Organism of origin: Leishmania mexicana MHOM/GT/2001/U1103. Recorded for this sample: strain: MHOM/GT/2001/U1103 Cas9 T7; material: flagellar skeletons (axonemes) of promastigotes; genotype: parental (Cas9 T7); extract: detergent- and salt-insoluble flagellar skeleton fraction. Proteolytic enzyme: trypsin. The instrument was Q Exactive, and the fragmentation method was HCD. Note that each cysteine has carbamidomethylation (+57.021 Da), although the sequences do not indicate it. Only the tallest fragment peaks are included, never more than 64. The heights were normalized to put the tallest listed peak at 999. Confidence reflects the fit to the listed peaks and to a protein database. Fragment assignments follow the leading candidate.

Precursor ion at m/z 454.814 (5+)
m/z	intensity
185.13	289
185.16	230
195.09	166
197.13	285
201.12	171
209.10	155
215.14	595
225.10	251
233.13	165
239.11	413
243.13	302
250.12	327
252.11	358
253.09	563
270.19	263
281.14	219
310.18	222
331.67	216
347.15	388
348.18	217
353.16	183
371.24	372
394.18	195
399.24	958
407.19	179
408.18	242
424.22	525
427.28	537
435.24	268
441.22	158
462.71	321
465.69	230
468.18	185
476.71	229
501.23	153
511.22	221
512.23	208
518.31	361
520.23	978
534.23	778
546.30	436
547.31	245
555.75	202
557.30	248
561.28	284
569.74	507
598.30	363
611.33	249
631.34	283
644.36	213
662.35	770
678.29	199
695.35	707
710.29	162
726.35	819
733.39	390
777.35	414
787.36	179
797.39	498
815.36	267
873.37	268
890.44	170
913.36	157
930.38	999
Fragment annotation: 225.10 a2 | 253.09 b2 | 281.14 y4++ | 310.18 y2 | 331.67 y5++ | 353.16 internal-THN | 407.19 y3-NH3 | 424.22 y3 | 465.69 b7++ | 468.18 internal-DTHN | 501.23 y8-H2O++ | 534.23 b8++ | 561.28 y4 | 569.74 b9++ | 710.29 b5 | 777.35 y6 | 873.37 b6 | 890.44 y7 | 913.36 b7-NH3 | 930.38 b7
Shortlist: {"DHDRWYGHALELDTHNYK": "99%"}
Modified residues: none
Molecular formula: C101H140N30O31
Monoisotopic mass: 2269.0301 Da
Matched intensity: 30%
Cleavages seen: 12 of 17
Precursor neutral mass: 2269.034 Da